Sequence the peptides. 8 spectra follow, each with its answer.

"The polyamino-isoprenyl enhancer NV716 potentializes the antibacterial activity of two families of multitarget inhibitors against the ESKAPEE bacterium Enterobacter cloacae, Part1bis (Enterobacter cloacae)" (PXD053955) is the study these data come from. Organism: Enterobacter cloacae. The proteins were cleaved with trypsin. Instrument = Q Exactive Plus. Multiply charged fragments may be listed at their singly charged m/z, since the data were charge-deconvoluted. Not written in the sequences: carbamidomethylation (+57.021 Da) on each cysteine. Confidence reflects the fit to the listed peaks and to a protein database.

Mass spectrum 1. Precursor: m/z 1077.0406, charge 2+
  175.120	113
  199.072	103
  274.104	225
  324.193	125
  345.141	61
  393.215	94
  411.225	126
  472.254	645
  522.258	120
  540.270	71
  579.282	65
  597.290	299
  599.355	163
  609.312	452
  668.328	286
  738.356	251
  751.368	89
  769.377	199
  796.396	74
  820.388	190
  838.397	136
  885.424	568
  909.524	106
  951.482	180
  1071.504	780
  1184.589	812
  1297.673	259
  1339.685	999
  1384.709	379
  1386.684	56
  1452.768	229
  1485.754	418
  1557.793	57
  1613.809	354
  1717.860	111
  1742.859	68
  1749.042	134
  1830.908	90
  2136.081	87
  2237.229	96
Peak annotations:
- 175.12: y1 +R
- 472.25: y4 +PAE
- 609.31: y5 +H
- 738.36: y6 +E
- 885.42: y7 +F
- 1071.50: y8 +W
- 1184.59: y9 +L
- 1297.67: y10 +I
- 1384.71: y11 +S
- 1485.75: y12 +T
- 1613.81: y14 +GA
- 1742.86: y15 +E
- 324.19: b3 +[Gln->pyro-Glu]-QLV
- 411.23: b4 +S
- 540.27: b5 +E
- 597.29: b6 +G
- 668.33: b7 +A
- 769.38: b8 +T
- 393.22: b4-18
- 522.26: b5-18
- 579.28: b6-18
- 751.37: b8-18
- 838.40: b9-18
- 951.48: b10-18
- 274.10: SEG internal
- 345.14: SEGA internal
Best candidate: [Gln->pyro-Glu]-QLVSEGATSILWFEHPAER (confidence 99%)
Calculated mass: 2152.0589 Da
Observed mass: 2152.067 Da

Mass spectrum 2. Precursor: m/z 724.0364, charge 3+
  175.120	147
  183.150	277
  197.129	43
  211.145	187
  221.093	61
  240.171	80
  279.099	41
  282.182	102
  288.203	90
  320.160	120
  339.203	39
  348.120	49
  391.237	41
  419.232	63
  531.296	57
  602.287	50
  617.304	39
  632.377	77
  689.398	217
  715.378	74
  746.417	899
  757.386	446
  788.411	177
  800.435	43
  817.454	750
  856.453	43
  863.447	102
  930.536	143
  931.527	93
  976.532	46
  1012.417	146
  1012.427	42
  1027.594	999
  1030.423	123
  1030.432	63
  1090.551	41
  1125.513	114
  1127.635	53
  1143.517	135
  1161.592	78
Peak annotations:
- 175.12: y1 +R
- 632.38: y6
- 689.40: y7 +G
- 746.42: y8 +G
- 817.45: y9 +A
- 930.54: y10 +L
- 1027.59: y11 +P
- 221.09: b2 +YG
- 320.16: b3 +V
- 419.23: b4 +V
- 1030.43: b9
- 1143.52: b10 +L
- 800.44: y9-17
- 1012.42: b9-18
- 1125.51: b10-18
- 391.24: a4
- 183.15: LP-28 internal
- 211.15: LP internal
- 282.18: PLA internal
- 339.20: PLAG internal
Best candidate: YGVVSCYNSLPLAGGGSTLVR (confidence 99%)
Calculated mass: 2169.0888 Da
Observed mass: 2169.087 Da

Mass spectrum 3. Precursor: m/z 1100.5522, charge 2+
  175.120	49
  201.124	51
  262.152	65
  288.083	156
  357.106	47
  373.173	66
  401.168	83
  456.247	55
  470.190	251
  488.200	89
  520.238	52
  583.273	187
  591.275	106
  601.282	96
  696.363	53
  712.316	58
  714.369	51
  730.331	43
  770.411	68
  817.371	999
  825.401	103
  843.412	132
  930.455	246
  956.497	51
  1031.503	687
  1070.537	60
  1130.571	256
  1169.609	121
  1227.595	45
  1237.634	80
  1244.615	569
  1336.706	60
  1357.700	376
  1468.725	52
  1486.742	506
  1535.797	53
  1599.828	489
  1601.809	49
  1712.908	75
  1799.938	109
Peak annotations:
- 175.12: y1 +R
- 262.15: y2 +S
- 520.24: y4 +EE
- 591.28: y5 +A
- 817.37: y7 +PE
- 930.46: y8 +L
- 1031.50: y9 +T
- 1130.57: y10 +V
- 1244.62: y11 +N
- 1357.70: y12 +L
- 1486.74: y13 +E
- 1599.83: y14 +L
- 1712.91: y15 +I
- 1799.94: y16 +S
- 288.08: b3 +DGD
- 401.17: b4 +I
- 488.20: b5 +S
- 601.28: b6 +I
- 714.37: b7 +L
- 843.41: b8 +E
- 956.50: b9 +L
- 1070.54: b10 +N
- 1169.61: b11 +V
- 1227.60: y11-17
- 1468.73: y13-18
- 470.19: b5-18
- 583.27: b6-18
- 696.36: b7-18
- 825.40: b8-18
- 373.17: a4
- 201.12: IS internal
- 456.25: ELNV internal
Best candidate: DGDISILELNVTLPEAEESR (confidence 99%)
Calculated mass: 2199.0907 Da
Observed mass: 2199.090 Da

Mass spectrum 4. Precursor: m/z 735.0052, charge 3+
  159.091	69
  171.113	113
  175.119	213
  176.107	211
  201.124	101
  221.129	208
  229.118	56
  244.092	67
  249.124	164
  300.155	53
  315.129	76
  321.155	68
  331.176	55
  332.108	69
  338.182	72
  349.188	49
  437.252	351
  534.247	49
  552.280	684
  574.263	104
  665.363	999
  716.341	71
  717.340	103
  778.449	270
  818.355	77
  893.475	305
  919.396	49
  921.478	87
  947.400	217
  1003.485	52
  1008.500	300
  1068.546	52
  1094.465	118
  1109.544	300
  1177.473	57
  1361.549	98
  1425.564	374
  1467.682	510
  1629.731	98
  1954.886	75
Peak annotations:
- 175.12: y1 +R
- 338.18: y2 +Y
- 437.25: y3 +V
- 552.28: y4 +D
- 665.36: y5 +I
- 778.45: y6 +I
- 893.48: y7 +D
- 1008.50: y8 +D
- 1109.54: y9 +T
- 1954.89: y16
- 249.12: b2 +FT
- 574.26: b5 +TSH
- 818.36: b7 +PM[Oxidation]
- 947.40: b8 +E
- 1094.47: b9 +F
- 1425.56: b12 +TDD
- 321.16: y2-17
- 221.13: a2
- 919.40: a8
- 201.12: DI-28 internal
- 229.12: DI internal
- 332.11: TDD internal
Best candidate: FTTSHPM[Oxidation]EFTDDIIDVYR (confidence 99%)
Calculated mass: 2201.9939 Da
Observed mass: 2201.994 Da

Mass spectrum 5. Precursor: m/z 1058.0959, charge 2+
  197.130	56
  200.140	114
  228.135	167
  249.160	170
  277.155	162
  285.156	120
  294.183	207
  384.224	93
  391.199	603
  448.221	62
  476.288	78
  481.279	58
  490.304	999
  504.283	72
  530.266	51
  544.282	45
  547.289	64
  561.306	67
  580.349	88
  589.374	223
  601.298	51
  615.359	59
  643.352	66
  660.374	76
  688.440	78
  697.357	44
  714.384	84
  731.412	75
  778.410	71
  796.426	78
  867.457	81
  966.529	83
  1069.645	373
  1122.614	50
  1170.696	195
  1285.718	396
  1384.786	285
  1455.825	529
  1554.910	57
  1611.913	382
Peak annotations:
- 294.18: y2 +FK
- 490.30: y4 +PV
- 589.37: y5 +V
- 688.44: y6 +V
- 1069.65: y10
- 1170.70: y11 +T
- 1285.72: y12 +D
- 1384.79: y13 +V
- 1455.83: y14 +A
- 1554.91: y15 +V
- 1611.91: y16 +G
- 277.16: b2 +YI
- 391.20: b3 +N
- 504.28: b4 +I
- 561.31: b5 +G
- 660.37: b6 +V
- 731.41: b7 +A
- 544.28: b5-17
- 714.38: b7-17
- 249.16: a2
- 476.29: a4
- 197.13: VP internal
- 200.14: IN-28 internal
- 228.14: IN internal
- 285.16: NIG internal
- 384.22: NIGV internal
- 481.28: PNGLV internal
- 580.35: PNGLVV internal
Best candidate: YINIGVAVDTPNGLVVPVFK (confidence 99%)
Calculated mass: 2114.1776 Da
Observed mass: 2114.177 Da

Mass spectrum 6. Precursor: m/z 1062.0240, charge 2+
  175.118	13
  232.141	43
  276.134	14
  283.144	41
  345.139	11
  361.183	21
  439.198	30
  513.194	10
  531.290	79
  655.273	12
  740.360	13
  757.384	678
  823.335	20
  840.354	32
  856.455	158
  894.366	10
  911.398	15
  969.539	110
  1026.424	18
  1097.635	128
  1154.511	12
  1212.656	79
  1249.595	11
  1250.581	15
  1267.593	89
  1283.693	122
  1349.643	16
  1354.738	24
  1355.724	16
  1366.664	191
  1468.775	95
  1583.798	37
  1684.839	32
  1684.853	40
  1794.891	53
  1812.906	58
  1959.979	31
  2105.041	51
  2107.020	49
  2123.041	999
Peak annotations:
- 175.12: y1 +R
- 232.14: y2 +G
- 361.18: y3 +E
- 531.29: y5 +GI
- 757.38: y7 +PE
- 856.46: y8 +V
- 969.54: y9 +L
- 1097.64: y10 +K
- 1212.66: y11 +D
- 1283.69: y12 +A
- 1354.74: y13 +A
- 1468.78: y14 +N
- 1583.80: y15 +D
- 1684.85: y16 +T
- 1812.91: y17 +Q
- 1959.98: y18 +F
- 439.20: b3 +YFQ
- 655.27: b5 +TD
- 840.35: b7 +NA
- 911.40: b8 +A
- 1026.42: b9 +D
- 1154.51: b10 +K
- 1267.59: b11 +L
- 1366.66: b12 +V
- 740.36: y7-17
- 1794.89: y17-18
- 823.34: b7-17
- 894.37: b8-17
- 1249.60: b11-18
- 1250.58: b11-17
- 1349.64: b12-17
- 283.14: a2
- 2123.04: prec
- 276.13: FQ internal
- 345.14: QTD internal
Best candidate: YFQTDNAADKLVPEGIEGR (confidence 99%)
Calculated mass: 2122.0331 Da
Observed mass: 2122.033 Da

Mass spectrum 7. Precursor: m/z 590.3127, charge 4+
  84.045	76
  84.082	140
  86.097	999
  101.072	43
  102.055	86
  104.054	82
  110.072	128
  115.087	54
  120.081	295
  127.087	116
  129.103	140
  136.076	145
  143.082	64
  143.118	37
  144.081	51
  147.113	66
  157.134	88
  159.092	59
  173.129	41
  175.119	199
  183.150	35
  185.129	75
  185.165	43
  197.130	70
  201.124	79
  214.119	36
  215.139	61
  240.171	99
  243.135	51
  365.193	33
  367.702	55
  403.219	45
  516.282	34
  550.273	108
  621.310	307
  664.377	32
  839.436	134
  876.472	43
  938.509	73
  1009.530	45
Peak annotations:
- 147.11: y1 +K
- 839.44: y8
- 938.51: y9 +V
- 365.19: b3 +HNI
- 550.27: b5 +AN
- 621.31: b6 +A
- 367.70: b7^2+ +L
- 403.22: b8^2+ +A
- 876.47: b9 +A
- 129.10: y1-18
- 115.09: AA-28 internal
- 143.08: AA internal
- 157.13: IA-28 internal
- 173.13: LS-28 internal
- 185.13: IA internal
- 201.12: LS internal
- 214.12: AAA internal
- 84.05: Imm-Q-17
- 84.08: Imm-K-17
- 86.10: Imm-L/I
- 101.07: Imm-Q
- 104.05: Imm-M
- 110.07: Imm-H
Best candidate: HNIANALAAAALSMAVGAQHDAIK (confidence 90%)
Calculated mass: 2357.2274 Da
Observed mass: 2357.222 Da

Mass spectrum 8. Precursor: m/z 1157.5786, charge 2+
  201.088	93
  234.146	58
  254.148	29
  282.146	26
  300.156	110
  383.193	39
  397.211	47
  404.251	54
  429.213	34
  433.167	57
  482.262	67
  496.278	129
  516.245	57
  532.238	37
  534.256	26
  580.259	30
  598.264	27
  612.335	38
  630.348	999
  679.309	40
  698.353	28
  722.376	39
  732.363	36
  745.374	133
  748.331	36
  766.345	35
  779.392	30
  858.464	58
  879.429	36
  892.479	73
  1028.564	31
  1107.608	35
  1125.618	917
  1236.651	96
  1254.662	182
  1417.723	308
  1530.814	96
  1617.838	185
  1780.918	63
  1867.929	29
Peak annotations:
- 234.15: y2 +SK
- 404.25: y4 +GI
- 630.35: y6 +PE
- 745.37: y7 +D
- 858.46: y8 +L
- 1028.56: y10 +GL
- 1125.62: y11 +P
- 1254.66: y12 +E
- 1417.72: y13 +Y
- 1530.81: y14 +L
- 1617.84: y15 +S
- 1780.92: y16 +Y
- 1867.93: y17 +S
- 201.09: b2 +EA
- 300.16: b3 +V
- 534.26: b5 +FS
- 612.34: y6-18
- 1107.61: y11-18
- 1236.65: y12-18
- 282.15: b3-18
- 429.21: b4-18
- 516.25: b5-18
- 679.31: b6-18
- 766.35: b7-18
- 879.43: b8-18
- 397.21: EPGL internal
- 496.28: PGLLD internal
Best candidate: EAVFSYSLYEPGLLDPEGISK (confidence 99%)
Calculated mass: 2313.1416 Da
Observed mass: 2313.143 Da